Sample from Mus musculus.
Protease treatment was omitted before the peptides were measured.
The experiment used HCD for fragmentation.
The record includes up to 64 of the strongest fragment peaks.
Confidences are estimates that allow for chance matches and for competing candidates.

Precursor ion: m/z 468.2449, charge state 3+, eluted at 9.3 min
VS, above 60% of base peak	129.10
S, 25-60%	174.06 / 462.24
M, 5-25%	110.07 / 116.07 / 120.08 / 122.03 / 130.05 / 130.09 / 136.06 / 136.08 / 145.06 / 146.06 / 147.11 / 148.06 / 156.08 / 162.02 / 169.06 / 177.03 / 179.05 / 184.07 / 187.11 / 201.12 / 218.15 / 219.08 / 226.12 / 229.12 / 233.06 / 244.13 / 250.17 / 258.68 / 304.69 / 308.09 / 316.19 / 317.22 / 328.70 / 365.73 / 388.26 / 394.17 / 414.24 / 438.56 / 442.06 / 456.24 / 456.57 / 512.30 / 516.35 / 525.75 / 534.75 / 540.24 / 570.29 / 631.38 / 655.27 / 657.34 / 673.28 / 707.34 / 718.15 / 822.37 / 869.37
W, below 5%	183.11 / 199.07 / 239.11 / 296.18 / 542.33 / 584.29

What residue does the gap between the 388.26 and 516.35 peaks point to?
The distance between the peaks is 128.09, which fits the residue mass of lysine (K), 128.09.

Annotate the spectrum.
ion	m/z
y2	218.15
y3	317.22
y4	388.26
y5	516.35
y5²⁺	258.68
y6	631.38
y6²⁺	316.19
y7²⁺	365.73
b6	673.28
b12²⁺	657.34
y2-NH3	201.12
y5-NH3²⁺	250.17
y8-H2O²⁺	414.24
b2-H2O	169.06
b5-H2O	540.24
b6-H2O	655.27
b8-H2O	869.37
b10-H2O²⁺	534.75
b11-H2O²⁺	584.29
p-H2O³⁺	462.24

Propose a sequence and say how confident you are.
EGNKEDVDKAVKA (99%)